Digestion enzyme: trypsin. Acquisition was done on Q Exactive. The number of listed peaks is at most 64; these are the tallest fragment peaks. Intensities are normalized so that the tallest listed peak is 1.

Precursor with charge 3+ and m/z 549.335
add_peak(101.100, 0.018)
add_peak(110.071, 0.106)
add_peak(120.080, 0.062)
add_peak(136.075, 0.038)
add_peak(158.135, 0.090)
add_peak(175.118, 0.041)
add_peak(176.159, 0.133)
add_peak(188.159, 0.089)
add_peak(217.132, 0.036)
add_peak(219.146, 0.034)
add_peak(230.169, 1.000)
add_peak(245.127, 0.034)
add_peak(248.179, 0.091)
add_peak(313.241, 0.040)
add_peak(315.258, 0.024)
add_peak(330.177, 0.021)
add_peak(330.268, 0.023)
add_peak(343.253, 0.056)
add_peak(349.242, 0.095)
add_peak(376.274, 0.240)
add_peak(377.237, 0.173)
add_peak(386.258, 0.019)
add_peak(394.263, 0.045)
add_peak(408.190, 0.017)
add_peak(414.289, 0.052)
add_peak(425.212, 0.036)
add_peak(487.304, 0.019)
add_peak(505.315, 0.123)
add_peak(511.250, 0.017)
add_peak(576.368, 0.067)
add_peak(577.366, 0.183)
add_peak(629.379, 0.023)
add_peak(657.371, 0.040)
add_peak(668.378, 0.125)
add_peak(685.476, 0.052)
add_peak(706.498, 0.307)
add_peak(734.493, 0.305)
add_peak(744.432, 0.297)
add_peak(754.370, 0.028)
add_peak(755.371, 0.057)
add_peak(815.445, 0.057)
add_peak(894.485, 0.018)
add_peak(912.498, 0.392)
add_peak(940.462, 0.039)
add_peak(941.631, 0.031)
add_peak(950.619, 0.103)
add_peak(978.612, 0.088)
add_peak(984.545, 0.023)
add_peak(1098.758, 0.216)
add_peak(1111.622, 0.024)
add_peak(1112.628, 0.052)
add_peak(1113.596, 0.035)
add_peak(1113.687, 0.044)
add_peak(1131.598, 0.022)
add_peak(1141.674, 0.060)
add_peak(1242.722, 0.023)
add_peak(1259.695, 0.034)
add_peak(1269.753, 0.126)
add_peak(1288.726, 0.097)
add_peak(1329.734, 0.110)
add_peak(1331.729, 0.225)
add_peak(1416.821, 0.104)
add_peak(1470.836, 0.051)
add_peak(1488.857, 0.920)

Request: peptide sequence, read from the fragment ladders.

The precursor at m/z 549.335, charge 3+, has a neutral mass of 1644.983 Da.

In the y series, reading runs from the C-terminus and begins at water plus a proton (19.018):
y1 376.274: +357.256 = K(+229.16)
y2 505.315: +129.041 = E
y3 668.378: +163.063 = Y
y4 815.445: +147.067 = F
y5 912.498: +97.053 = P
y6 1269.753: +357.255 = K(+229.16)
Gap between the last y ion and the whole peptide (MH+): 376.24 = F with the terminal +229.16

Here is the b series, read from the N-terminus and starting from a proton (1.007):
b1 377.237: +376.230 = F with the terminal +229.16
b2 734.493: +357.256 = K(+229.16)
b4 978.612: +244.119 = a gap that may be F + P, or L/I + M (this step gives no order)
b5 1141.674: +163.062 = Y
The gap from the last b ion to the whole peptide (MH+, less water) is 486.31, which corresponds to a gap that may be E + K(+229.16) (this step gives no order)

Match = (+229.16)-FK(+229.16)PFYEK(+229.16), mass (calc.) = 1644.985 Da.

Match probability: 99%
Explained peaks: 230.169 -> whole tag | 912.498 -> y5 | 706.498 -> a2 | 734.493 -> b2 | 376.274 -> y1 | 377.237 -> b1 | 1269.753 -> y6 | 668.378 -> y3 | 505.315 -> y2 | 950.619 -> a4 | 349.242 -> a1 | 978.612 -> b4 | 120.080 -> immonium F | 1141.674 -> b5 | 815.445 -> y4 | 1113.687 -> a5 | 136.075 -> immonium Y | 487.304 -> y2-H2O | 894.485 -> y5-H2O | 408.190 -> internal PFY